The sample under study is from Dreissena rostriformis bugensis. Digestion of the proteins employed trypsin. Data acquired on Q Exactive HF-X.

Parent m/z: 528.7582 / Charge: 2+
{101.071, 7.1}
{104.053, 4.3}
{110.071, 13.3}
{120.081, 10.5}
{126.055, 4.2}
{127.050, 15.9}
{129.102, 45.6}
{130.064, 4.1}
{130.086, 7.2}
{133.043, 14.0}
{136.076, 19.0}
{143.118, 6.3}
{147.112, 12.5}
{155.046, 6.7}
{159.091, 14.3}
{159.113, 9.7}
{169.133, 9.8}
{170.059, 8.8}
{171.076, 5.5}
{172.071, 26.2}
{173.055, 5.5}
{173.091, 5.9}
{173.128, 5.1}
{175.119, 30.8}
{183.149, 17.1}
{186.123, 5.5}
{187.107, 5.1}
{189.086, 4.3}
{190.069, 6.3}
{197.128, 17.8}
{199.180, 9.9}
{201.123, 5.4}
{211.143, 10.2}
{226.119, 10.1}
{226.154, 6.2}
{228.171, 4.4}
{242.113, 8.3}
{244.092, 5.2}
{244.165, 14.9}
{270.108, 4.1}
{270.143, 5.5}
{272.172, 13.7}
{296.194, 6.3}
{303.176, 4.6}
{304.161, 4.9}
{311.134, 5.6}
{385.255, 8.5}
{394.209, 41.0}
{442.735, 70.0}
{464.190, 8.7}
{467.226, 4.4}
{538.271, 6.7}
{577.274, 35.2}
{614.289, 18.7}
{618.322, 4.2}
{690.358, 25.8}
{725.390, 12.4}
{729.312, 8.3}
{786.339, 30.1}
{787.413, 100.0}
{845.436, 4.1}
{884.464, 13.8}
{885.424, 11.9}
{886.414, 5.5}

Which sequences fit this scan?
GDPPILC[Carbamidomethyl]ER (high)

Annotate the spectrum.
787.413 (y6), 442.735 (y7++), 394.209 (y6++), 577.274 (y4), 175.119 (y1), 690.358 (y5), 183.149 (int PI-CO), 133.043 (imm. C(cam)), 884.464 (y7), 211.143 (int PI), 464.190 (y3), 242.113 (a3), 155.046 (b2-H2O), 173.055 (b2), 304.161 (y2), 270.108 (b3)

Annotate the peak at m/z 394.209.
At m/z 394.209 the ion is y6++, which denotes the last 6 residues (PILCER), charge 2+.

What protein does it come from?
Uncharacterized protein (DPMN_005099, A0A9D4RTK6, Dreissena polymorpha), residues 812 to 820.